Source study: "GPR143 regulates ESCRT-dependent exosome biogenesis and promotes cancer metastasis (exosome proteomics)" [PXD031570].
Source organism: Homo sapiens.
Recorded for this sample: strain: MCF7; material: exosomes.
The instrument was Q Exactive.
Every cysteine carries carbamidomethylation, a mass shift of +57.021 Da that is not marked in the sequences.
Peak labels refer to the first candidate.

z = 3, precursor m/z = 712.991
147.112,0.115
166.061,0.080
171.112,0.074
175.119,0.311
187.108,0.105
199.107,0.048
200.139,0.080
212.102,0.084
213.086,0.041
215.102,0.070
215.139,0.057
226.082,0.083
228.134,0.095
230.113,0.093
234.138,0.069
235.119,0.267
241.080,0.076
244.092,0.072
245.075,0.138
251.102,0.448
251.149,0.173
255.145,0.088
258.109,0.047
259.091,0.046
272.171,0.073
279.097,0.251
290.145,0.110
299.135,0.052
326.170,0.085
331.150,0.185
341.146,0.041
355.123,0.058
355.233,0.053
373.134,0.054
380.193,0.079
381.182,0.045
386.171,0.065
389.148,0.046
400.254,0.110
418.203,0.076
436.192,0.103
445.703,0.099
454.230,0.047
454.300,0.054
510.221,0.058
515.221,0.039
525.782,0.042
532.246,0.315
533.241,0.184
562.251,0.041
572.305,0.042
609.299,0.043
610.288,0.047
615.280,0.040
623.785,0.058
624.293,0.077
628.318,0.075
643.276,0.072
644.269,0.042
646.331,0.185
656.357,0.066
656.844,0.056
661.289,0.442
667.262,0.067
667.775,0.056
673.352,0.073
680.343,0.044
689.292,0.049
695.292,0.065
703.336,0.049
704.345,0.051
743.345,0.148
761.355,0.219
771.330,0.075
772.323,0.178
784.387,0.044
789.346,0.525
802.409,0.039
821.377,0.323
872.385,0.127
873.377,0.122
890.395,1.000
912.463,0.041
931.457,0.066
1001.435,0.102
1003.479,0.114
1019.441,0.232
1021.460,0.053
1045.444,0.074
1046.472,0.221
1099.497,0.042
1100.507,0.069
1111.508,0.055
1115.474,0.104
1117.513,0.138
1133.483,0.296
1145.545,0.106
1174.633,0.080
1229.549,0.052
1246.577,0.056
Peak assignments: y1 = 147.112, y10(2+) = 624.293, b6 = 789.346, b7 = 890.395, b7(2+) = 445.703, b8 = 1019.441, b8(2+) = 510.221, b9 = 1133.483, b10 = 1246.577, b10(2+) = 623.785, y9-H2O = 1100.507, b6-H2O = 771.330, b6-NH3 = 772.323, b6-H2O(2+) = 386.171, b7-H2O = 872.385, b7-NH3 = 873.377, b8-H2O = 1001.435, b9-H2O = 1115.474, b10-NH3 = 1229.549, b10-NH3(2+) = 615.280, b13-H2O(2+) = 743.345, a2 = 259.091, a6 = 761.355, internal DLC = 389.148
Best candidate: [+42.0106]-EDLCTKTENLLGSY[+79.9663]FPK
Chance of being right: 45%
Not ruled out: [+42.0106]-EDLCTKTENLLGS[+79.9663]YFPK - 45%
From protein: Proteasome activator complex subunit 1 (PSME1, Q06323)
Position in protein: 19-35
Protein's organism: Homo sapiens